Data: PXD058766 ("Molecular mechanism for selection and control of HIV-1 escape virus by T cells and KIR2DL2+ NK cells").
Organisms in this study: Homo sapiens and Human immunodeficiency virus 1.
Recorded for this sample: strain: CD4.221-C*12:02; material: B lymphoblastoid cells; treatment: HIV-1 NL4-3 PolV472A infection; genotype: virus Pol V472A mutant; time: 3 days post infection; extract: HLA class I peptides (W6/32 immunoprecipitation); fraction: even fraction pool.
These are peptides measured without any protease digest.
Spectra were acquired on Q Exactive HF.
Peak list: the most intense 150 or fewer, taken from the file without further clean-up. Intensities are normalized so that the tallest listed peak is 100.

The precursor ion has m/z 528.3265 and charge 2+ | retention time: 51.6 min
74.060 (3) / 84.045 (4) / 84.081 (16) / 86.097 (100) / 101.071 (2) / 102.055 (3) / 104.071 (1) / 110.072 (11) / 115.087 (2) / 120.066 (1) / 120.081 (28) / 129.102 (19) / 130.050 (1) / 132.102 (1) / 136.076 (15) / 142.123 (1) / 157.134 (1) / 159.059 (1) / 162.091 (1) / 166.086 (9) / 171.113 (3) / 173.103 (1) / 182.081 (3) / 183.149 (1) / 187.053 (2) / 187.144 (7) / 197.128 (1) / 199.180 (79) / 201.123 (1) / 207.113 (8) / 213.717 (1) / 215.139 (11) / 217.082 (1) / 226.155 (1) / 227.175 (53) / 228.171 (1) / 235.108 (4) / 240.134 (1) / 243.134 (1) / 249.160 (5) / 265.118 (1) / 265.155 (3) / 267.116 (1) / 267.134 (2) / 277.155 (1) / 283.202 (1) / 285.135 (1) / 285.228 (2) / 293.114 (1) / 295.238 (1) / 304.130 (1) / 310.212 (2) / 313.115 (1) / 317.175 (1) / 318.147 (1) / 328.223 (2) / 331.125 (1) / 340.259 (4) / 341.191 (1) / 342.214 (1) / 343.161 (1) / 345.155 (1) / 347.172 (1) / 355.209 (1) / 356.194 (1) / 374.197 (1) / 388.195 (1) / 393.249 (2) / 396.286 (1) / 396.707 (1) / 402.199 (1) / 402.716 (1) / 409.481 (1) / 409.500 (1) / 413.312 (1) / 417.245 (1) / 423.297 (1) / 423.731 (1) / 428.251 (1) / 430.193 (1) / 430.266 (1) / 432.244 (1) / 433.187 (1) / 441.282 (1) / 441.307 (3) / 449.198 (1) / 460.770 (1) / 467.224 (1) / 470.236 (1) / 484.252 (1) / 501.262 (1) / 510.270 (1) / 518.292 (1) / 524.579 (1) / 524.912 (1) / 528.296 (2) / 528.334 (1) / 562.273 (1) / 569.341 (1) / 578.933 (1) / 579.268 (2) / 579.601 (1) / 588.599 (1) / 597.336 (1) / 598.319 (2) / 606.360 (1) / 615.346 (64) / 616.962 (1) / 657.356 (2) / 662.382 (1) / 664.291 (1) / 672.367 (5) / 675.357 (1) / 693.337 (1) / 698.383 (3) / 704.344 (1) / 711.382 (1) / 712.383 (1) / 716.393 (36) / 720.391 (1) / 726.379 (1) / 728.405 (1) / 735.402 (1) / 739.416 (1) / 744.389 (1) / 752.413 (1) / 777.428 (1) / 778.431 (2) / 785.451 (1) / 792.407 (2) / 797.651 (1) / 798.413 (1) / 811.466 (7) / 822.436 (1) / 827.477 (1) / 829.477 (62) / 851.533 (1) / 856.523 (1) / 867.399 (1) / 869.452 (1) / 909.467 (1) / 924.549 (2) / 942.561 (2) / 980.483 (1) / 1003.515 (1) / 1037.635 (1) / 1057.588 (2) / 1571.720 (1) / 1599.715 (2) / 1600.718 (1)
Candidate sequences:
* IIITPTREL	toss-up, 50%
* LILTPTREL	toss-up, 50%
The I/L forms fit the peaks equally well.
Precursor neutral mass: 1054.638 Da
Fragment annotation, taking the likeliest candidate:
- imm T, 74.060
- imm E-H2O, 84.045
- imm L/I, 86.097
- imm E, 102.055
- y1, 132.102
- int. IT-CO, 187.144
- int. IT-H2O, 197.128
- a2, 199.180
- int. IT, 215.139
- b2, 227.175
- y2-H2O, 243.134
- int. IIT-H2O, 310.212
- int. IIT, 328.223
- b3, 340.259
- int. PTR, 355.209
- a4, 413.312
- y3, 417.245
- b4-H2O, 423.297
- b4, 441.307
- int. PTRE, 484.252
- y4-NH3, 501.262
- y4, 518.292
- y5-H2O, 597.336
- y5-NH3, 598.319
- y5, 615.346
- y6-H2O, 698.383
- y6, 716.393
- y7-H2O, 811.466
- y7, 829.477
- b8, 924.549
- y8, 942.561